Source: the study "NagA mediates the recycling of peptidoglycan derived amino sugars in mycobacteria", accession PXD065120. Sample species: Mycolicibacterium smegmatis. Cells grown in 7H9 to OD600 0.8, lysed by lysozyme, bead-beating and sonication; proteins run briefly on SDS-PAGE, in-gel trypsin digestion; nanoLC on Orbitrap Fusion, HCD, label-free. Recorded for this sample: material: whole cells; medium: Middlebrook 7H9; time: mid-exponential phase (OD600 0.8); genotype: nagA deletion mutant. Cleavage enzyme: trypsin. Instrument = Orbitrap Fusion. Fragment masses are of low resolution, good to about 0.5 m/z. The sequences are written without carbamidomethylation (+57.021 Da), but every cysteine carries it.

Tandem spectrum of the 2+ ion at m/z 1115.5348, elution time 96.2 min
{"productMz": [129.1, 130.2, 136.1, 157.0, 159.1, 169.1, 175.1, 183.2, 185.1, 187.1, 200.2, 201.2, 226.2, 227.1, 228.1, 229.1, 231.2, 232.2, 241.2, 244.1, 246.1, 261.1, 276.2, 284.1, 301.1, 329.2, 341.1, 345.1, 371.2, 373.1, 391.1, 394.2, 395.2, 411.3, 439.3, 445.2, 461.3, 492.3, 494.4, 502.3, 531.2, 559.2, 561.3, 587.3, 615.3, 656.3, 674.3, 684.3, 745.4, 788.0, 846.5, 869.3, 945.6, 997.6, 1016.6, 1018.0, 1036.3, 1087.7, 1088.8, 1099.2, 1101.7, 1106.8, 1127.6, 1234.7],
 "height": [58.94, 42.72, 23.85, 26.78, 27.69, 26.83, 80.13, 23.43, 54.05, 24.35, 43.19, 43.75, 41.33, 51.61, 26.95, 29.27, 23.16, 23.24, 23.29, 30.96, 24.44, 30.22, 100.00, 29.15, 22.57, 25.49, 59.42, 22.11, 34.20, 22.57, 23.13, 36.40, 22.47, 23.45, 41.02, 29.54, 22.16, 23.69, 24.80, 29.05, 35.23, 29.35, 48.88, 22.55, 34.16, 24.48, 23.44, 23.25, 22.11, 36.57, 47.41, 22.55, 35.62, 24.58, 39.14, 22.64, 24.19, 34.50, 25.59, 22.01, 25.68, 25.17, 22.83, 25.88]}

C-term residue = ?
Arginine (R).

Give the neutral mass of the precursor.
(m/z − 1.00728) × 2 = 2229.055 Da.

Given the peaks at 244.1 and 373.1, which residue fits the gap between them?
The difference is 129.0, which corresponds to glutamate (E), residue mass 129.0.

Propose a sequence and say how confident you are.
NEEGPEPQDFAAVTALAVDTR - 99%

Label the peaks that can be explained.
276.2 y2; 175.1 y1; 227.1 b2-NH3; 561.3 y5; 846.5 y8; 226.2 b2-H2O; 1016.6 y10; 788.0 y15²⁺; 945.6 y9; 1087.7 y11; 244.1 b2; 157.0 y1-H2O; 1234.7 y12; 1088.8 y11 iso1; 1106.8 precursor-H2O²⁺; 656.3 b6; 674.3 y6; 391.1 y3; 373.1 b3; 345.1 a3; 745.4 y7

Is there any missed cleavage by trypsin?
Missed sites: 0.

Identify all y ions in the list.
y1, y2, y3, y5, y6, y7, y8, y9, y10, y11, y12 and y15.

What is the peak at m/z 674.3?
It is y6 at m/z 674.3: the last 6 residues (LAVDTR), charge 1+.